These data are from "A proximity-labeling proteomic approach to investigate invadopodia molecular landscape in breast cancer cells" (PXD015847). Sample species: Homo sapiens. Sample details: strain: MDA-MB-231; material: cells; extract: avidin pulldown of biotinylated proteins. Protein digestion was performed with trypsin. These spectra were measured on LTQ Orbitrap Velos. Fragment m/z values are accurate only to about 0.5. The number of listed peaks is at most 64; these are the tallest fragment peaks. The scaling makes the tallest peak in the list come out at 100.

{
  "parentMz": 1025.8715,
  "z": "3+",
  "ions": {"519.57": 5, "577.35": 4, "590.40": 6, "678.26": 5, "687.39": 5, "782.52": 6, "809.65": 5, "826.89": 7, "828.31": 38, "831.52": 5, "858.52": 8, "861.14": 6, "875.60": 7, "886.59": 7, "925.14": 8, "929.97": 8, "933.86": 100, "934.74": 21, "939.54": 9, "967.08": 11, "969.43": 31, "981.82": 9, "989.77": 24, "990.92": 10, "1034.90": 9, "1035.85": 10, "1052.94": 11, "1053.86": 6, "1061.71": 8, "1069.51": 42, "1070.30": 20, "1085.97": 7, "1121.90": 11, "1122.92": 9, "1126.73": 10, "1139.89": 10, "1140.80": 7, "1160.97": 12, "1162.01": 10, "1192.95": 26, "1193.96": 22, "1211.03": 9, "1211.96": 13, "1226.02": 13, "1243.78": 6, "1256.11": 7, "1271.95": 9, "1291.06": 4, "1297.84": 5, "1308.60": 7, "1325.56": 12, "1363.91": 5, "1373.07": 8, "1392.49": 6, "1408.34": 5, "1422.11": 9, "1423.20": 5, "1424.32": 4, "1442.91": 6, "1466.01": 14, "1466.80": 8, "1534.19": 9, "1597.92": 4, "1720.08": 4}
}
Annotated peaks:
  590.40 y4
  809.65 b8-17
  826.89 b8
  828.31 y14^2+
  858.52 y7-17
  875.60 y7
  933.86 y16^2+
  969.43 y17^2+
  989.77 y8
  990.92 y8 isotope
  1034.90 b10-18
  1052.94 b10
  1053.86 b10 isotope
  1069.51 y19^2+
  1121.90 b11-18
  1139.89 b11
  1140.80 b11 isotope
  1192.95 b12-18
  1211.03 b12
  1243.78 b24^2+
  1291.06 b13-17
  1308.60 b25^2+
  1325.56 y24^2+
  1422.11 b14
  1423.20 b14 isotope
  1442.91 y12
Top candidate: TVLLSIQALLSAPNPDD(+57.02)PLANDVAEQWK
Match probability: 0.20
Other candidates: TVLLSIQALLSAPNPD(+57.02)DPLANDVAEQWK, probability 0.15; another sequence or form, probability 0.65
Precursor neutral mass: 3074.593 Da